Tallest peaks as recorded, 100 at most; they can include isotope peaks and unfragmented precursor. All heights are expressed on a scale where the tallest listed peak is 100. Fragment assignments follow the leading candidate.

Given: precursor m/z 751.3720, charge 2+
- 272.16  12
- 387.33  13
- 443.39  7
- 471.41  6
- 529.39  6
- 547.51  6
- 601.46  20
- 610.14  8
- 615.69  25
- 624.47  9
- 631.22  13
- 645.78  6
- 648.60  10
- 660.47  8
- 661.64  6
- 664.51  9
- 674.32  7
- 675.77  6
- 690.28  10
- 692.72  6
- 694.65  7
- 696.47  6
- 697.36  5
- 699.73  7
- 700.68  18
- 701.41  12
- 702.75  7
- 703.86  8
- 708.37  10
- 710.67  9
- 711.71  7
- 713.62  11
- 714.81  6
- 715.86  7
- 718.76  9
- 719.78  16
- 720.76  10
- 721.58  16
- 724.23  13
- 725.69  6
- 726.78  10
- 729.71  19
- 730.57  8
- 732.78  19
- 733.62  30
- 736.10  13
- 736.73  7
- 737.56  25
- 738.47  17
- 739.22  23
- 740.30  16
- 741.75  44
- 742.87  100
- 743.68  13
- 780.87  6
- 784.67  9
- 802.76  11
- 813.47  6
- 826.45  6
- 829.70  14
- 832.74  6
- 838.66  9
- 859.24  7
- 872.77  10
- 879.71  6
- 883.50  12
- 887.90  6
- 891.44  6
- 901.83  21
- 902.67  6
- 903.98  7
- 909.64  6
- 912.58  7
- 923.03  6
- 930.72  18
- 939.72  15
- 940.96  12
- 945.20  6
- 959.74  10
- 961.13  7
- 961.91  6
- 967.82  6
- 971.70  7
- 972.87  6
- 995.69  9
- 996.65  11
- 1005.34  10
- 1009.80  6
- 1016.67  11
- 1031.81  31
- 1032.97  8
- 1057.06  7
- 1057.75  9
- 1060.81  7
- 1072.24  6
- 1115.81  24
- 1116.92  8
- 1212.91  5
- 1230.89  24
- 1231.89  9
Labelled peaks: y3 +DPR 387.33, y5 +DV 601.46, y6 +V 700.68, y7 +E 829.70, y8 +T 930.72, y9 +T 1031.81, b7 802.76, b8 +V 901.83, b9 +D 1016.67, b10 +V 1115.81, b11 +D 1230.89, b7-H2O 784.67, b11-H2O 1212.91, b8 iso1 902.67, y9 iso1 1032.97, b10 iso1 1116.92, b11 iso1 1231.89
Matches:
  LDEITTEVDVDPR [0.99]
Calculated monoisotopic mass: 1500.7308 Da
Mass error: -0.9 ppm
Intensity explained: 21%

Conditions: Organism(s): Selaginella moellendorffii. Sample conditions: run type: fraction series; material: green tissue; extract: native protein extract, size exclusion chromatography; fraction: SEC fraction 30. Enzyme used for proteolysis: trypsin. What were the spectra measured on? Orbitrap Fusion Lumos. Expect fragment mass errors of up to 0.5 m/z.